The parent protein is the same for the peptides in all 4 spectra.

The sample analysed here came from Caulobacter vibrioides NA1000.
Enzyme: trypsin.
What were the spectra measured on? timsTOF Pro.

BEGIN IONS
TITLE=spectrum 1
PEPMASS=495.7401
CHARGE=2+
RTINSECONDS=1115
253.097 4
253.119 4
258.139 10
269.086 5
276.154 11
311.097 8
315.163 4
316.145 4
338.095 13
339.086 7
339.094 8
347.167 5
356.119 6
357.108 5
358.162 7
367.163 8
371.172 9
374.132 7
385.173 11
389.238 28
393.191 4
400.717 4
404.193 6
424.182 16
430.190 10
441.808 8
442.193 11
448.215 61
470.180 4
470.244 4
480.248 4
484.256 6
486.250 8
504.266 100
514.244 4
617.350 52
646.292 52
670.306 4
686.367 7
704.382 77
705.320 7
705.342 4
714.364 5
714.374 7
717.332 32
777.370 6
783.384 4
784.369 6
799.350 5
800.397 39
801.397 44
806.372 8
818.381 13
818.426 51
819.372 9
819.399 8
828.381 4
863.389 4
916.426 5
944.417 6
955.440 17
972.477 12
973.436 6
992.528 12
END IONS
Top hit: GDNSIDLEK
Estimated probability: 99%
Fragment matches: b_3-18 (269.086), y_2 (276.154), b_4-18 (356.119), b_4-17 (357.108), DLE internal (358.162), b_4 (374.132), y_3 (389.238), DNSI internal (430.190), y_4-18 (486.250), y_4 (504.266), y_5 (617.350), y_6-18 (686.367), y_6 (704.382), y_7-17 (801.397), y_7 (818.426), y_8-17 (916.426)

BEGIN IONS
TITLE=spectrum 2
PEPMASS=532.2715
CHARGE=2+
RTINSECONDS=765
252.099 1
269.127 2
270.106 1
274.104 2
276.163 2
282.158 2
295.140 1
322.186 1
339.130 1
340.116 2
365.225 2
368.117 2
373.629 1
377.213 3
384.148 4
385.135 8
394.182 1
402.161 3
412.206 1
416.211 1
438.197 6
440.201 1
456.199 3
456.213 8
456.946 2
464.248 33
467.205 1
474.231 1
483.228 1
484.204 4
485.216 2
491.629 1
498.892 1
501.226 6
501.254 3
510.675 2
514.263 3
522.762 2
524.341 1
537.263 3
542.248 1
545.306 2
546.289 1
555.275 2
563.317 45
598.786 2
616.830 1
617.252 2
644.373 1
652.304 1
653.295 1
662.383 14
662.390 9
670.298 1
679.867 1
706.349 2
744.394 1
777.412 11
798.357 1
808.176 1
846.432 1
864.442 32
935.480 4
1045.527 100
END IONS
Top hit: QASDVVSTTR
Estimated probability: 99%
Fragment matches: b_3-18 (269.127), b_3-17 (270.106), ASD internal (274.104), y_2 (276.163), y_5^2 (282.158), y_3 (377.213), b_4-18 (384.148), b_4-17 (385.135), b_4 (402.161), y_4 (464.248), b_5-18 (483.228), b_5-17 (484.204), b_5 (501.226), y_5-18 (545.306), y_5-17 (546.289), y_5 (563.317), y_6-18 (644.373), y_6 (662.383), b_7-17 (670.298), y_7 (777.412), y_8-18 (846.432), y_8 (864.442), y_9 (935.480)

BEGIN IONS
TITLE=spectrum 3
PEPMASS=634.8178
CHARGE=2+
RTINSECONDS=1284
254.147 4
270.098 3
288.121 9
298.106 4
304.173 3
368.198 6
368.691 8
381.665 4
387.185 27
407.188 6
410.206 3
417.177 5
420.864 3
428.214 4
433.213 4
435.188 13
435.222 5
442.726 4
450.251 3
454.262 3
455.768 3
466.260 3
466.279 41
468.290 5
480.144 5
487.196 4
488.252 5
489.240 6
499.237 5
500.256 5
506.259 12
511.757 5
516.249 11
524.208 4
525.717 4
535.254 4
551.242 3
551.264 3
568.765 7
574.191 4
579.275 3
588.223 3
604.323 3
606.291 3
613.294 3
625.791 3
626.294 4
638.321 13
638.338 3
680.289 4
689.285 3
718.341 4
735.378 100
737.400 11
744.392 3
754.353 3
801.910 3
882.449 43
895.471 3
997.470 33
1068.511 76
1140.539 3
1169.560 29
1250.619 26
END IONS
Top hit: VTADFPGDYRK
Estimated probability: 99%
Fragment matches: b_3-18 (254.147), TAD internal (288.121), y_6^2 (368.198), b_4 (387.185), DFPG internal (417.177), y_7-17^2 (433.213), TADF internal (435.188), y_3 (466.279), y_8^2 (499.237), b_5-18 (516.249), b_6-18 (613.294), precursor-17^2 (626.294), y_5 (638.321), y_6-17 (718.341), y_6 (735.378), y_7 (882.449), y_8 (997.470), y_9 (1068.511), y_10 (1169.560)

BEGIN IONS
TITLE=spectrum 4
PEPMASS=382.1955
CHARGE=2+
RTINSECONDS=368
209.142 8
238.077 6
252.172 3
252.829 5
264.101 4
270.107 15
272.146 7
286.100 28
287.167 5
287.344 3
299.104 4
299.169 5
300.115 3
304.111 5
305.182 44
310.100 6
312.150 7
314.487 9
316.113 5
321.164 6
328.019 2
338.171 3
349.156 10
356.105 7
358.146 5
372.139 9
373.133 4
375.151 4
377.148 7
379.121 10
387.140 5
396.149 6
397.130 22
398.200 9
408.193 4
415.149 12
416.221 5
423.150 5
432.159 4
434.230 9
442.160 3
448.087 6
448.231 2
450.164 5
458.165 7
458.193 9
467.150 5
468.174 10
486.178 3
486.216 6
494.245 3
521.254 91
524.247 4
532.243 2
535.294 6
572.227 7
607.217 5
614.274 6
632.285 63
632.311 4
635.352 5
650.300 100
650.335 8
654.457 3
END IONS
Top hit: IESESAK
Estimated probability: 95%
Fragment matches: y_3-18 (287.167), SES internal (304.111), y_3 (305.182), b_3-18 (312.150), SESA internal (375.151), y_4-18 (416.221), y_4 (434.230), y_5 (521.254), y_6-18 (632.285), y_6 (650.300)

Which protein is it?
Chemoreceptor McpA (mcpA, Q00986).

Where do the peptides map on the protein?
IESESAK (178-184), GDNSIDLEK (235-243), VTADFPGDYRK (322-332), QASDVVSTTR (406-415).

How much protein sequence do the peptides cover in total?
37 of its 657 residues (6%).